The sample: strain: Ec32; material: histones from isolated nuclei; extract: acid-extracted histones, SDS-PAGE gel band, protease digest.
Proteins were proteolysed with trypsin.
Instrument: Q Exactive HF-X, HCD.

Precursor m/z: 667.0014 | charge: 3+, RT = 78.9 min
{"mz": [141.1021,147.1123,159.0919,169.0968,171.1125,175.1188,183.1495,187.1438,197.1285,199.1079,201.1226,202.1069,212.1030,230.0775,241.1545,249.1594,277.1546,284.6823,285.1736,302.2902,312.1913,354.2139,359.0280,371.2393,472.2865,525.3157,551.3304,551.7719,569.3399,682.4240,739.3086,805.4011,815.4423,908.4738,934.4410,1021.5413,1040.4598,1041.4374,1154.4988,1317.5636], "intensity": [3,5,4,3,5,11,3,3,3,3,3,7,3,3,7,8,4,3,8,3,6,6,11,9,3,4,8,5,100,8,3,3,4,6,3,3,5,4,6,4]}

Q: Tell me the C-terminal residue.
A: Arginine (R)

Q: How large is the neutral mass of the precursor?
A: Result 1997.982 Da; calc: (m/z − 1.00728) × 3.

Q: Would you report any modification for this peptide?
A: Yes, modified as follows: oxidation on M5.

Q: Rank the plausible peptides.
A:
#1 IYSLM[Oxidation]DSVDNYIPTPVR, 99%

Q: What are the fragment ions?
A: y1 (175.12) | y3 (371.24) | y4 (472.29) | y5 (569.34) | y5^2 (285.17) | y6 (682.42) | b2 (277.15) | b9 (1040.46) | b10 (1154.50) | b11 (1317.56) | y3-NH3 (354.21) | y5-H2O (551.33) | y16-H2O^2 (934.44) | a2 (249.16) | internal PT-CO (171.11) | internal PV (197.13) | internal PT (199.11) | internal SL (201.12) | internal DN (230.08) | internal IPT (312.19)

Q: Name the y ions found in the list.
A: y1, y3, y4, y5 and y6.